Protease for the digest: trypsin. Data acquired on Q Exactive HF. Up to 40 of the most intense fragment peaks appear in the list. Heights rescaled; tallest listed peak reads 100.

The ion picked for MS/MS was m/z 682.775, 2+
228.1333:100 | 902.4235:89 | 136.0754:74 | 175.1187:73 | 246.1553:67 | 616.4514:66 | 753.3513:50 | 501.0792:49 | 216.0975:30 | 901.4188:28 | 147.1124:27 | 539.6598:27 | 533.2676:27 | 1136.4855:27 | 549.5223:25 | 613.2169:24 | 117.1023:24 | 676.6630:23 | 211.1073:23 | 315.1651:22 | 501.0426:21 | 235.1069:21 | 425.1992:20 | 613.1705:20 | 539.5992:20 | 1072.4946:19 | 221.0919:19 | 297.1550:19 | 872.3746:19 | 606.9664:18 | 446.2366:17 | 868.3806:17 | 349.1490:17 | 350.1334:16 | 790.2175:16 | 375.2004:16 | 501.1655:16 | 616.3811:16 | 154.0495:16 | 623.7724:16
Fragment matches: y1 at 175.1187 | y2 at 246.1553 | y3 at 375.2004 | y4 at 446.2366 | y5 at 533.2676 | y7 at 753.3513 | y8 at 868.3806 | b2 at 221.0919 | b3 at 350.1334 | Imm-Y at 136.0754
Rank 1: YGEM[+15.9949]DGYSAEAR 0.99
Mods: oxidation on M4; Formula: C56H81N15O23S; Monoisotopic mass: 1363.5350 Da; Explained intensity: 31%; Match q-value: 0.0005; Residues whose order the peaks leave open: Y1-G2, G6-Y7